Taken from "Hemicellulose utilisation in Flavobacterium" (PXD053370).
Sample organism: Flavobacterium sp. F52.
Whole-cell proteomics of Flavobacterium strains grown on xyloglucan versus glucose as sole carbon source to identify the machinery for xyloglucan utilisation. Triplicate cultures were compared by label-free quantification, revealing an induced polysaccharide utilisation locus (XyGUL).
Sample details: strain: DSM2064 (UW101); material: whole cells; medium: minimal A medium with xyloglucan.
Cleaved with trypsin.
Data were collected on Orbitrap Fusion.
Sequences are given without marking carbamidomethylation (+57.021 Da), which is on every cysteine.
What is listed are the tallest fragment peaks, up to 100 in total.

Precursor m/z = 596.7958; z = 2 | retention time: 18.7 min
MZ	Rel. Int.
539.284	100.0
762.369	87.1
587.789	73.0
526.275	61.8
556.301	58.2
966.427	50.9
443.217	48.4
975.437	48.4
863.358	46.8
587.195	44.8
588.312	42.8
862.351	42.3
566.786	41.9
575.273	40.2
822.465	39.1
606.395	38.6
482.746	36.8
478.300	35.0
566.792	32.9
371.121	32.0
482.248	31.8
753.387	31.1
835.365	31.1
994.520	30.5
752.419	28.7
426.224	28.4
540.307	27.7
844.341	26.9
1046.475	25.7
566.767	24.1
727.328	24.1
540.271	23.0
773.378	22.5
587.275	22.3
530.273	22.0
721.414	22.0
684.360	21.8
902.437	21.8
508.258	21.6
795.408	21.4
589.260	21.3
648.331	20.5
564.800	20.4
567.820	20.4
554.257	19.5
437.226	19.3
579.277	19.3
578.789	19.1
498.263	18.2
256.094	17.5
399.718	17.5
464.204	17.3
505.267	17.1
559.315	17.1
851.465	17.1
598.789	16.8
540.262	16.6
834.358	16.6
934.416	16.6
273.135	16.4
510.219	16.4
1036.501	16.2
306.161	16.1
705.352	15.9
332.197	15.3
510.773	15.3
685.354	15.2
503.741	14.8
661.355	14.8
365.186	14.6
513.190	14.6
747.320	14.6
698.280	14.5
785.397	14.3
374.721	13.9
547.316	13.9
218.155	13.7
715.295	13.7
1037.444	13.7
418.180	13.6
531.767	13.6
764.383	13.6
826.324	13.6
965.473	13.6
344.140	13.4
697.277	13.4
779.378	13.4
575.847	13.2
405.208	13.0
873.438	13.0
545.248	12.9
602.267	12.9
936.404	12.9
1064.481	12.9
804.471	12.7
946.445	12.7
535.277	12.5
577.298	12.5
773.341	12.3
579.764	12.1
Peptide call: [Delta:H(2)C(2)]-DGGDTDKFLAK
Est. probability: 0.35
Also possible: something else (0.65)
Annotated peaks: 256.094 -> b3; 332.197 -> internal-FLA; 371.121 -> b4; 478.300 -> y4; 526.275 -> y10 2+; 587.195 -> b6; 587.789 -> p-H2O 2+; 606.395 -> y5; 697.277 -> b7-H2O; 715.295 -> b7; 721.414 -> y6; 804.471 -> y7-H2O; 822.465 -> y7; 834.358 -> a8; 844.341 -> b8-H2O; 862.351 -> b8; 863.358 -> b8 13C; 975.437 -> b9; 994.520 -> y9; 1046.475 -> b10